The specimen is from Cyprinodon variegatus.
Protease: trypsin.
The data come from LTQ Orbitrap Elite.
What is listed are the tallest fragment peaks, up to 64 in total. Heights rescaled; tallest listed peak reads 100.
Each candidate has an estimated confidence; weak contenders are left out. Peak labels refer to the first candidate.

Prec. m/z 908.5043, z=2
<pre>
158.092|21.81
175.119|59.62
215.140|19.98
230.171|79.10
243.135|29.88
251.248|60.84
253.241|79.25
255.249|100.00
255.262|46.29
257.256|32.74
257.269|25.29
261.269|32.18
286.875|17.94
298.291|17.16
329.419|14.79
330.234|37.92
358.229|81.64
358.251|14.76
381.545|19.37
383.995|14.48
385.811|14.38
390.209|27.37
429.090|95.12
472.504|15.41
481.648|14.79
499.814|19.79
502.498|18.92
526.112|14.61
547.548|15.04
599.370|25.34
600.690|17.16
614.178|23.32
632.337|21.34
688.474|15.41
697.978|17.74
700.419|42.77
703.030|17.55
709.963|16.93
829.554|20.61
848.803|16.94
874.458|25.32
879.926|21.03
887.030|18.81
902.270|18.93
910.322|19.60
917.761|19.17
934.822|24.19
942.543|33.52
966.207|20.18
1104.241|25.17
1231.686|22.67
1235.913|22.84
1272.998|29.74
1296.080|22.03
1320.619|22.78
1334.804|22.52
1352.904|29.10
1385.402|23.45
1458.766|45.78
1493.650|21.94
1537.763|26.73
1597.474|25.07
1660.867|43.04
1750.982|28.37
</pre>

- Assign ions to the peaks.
  y1 +R = 175.119, y3 +SQ = 390.209, y5 +LE = 632.337, y7 +IE = 874.458, y12 = 1458.766, b1 +[+229.1629]-Q = 358.229, b3 +LQ = 599.370, b4 +T = 700.419, b6 +LE = 942.543, y1-NH3 = 158.092, a1 = 330.234, tag ion = 230.171

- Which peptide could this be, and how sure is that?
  {"[+229.1629]-QLQTLEIELESQR": 0.99}

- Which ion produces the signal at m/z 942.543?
  Assignment for m/z 942.543: b6, i.e. the first 6 residues (QLQTLE), charge 1+.

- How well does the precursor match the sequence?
  A theoretical m/z of 908.5043 puts the error at 0.0 ppm.

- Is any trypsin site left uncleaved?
  There are none.

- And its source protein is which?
  Keratin 18a, tandem duplicate 1 (A0A3Q2DAG1), residues 308 to 320.